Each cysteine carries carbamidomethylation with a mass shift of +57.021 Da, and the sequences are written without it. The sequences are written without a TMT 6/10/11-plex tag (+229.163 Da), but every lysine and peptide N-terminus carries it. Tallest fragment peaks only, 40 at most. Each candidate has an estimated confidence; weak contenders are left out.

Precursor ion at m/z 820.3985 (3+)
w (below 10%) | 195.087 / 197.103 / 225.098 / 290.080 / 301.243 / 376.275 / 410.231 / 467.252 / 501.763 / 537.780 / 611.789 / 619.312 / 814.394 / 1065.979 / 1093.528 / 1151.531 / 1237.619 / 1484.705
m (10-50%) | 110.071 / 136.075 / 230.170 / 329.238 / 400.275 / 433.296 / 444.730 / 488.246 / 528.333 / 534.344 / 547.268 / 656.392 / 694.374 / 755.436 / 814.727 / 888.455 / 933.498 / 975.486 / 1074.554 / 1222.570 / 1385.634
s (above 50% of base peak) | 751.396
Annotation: 376.275 y1 +K; 433.296 y2 +G; 534.344 y3 +T; 694.374 y4 +C; 751.396 y5 +G; 888.455 y6 +H; 444.730 y6^2; 975.486 y7 +S; 488.246 y7^2; 1074.554 y8 +V; 537.780 y8^2; 1237.619 y9 +Y; 619.312 y9^2; 1065.979 y16^2; 329.238 b1 +V; 400.275 b2 +A; 528.333 b3 +Q; 656.392 b4 +Q; 933.498 b6 +YN; 1093.528 b7 +C; 1222.570 b8 +E; 1385.634 b9 +Y; 1484.705 b10 +V; 301.243 a1; 814.394 parent-18^3; 814.727 parent-17^3; 195.087 HG internal; 197.103 SH-28 internal; 225.098 SH internal; 290.080 CE internal; 110.071 immonium H; 136.075 immonium Y; 230.170 tag ion
Best hit: VAQQYNCEYVSHGCTGK (99%)
Mods: only the fixed ones | Intensity explained: 90% | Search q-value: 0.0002 | From protein: Argininosuccinate synthase (CTHT_0016030, G0S254) | Protein's organism: Chaetomium thermophilum

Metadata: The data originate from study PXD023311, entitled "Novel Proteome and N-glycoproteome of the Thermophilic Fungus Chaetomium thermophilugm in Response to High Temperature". The analysed material came from Thermochaetoides thermophila. The sample: strain: CGMCC 3.17990; material: mycelium; medium: CCM medium; time: 3 days growth; temperature: 30, 50 and 55 °C mixed in one TMT set; fraction: 3. Proteins were digested with trypsin. Spectra from Q Exactive Plus, fragmentation method HCD.